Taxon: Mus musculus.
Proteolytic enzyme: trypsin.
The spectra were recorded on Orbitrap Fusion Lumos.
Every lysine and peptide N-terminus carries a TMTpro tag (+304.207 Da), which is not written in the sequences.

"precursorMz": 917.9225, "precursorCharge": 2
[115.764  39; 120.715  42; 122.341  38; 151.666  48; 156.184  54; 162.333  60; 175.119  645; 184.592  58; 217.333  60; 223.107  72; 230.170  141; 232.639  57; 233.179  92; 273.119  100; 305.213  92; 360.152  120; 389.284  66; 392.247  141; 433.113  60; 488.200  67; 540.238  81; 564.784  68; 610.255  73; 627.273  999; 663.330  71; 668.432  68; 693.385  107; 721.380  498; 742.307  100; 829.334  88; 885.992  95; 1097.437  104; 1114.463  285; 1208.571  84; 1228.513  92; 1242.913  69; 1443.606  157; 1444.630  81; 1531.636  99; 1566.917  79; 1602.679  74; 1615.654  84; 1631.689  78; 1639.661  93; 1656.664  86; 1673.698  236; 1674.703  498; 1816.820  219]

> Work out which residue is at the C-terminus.
R, arginine.

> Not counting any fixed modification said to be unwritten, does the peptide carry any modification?
No, none.

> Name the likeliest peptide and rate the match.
{"SGGTNPTSSDSYSDR": 0.99}

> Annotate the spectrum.
627.273 -> y5; 175.119 -> y1; 721.380 -> b5; 1114.463 -> y10; 1443.606 -> y14; 392.247 -> b1; 360.152 -> y3-NH3; 693.385 -> a5; 1097.437 -> y10-NH3; 742.307 -> y6; 273.119 -> y2-NH3; 305.213 -> whole tag; 1228.513 -> y11; 829.334 -> y7; 1208.571 -> b10; 540.238 -> y4; 488.200 -> int PTSSD

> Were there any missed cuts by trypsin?
Zero missed sites.

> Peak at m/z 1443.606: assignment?
Assignment for m/z 1443.606: y14, i.e. the last 14 residues (GGTNPTSSDSYSDR), charge 1+.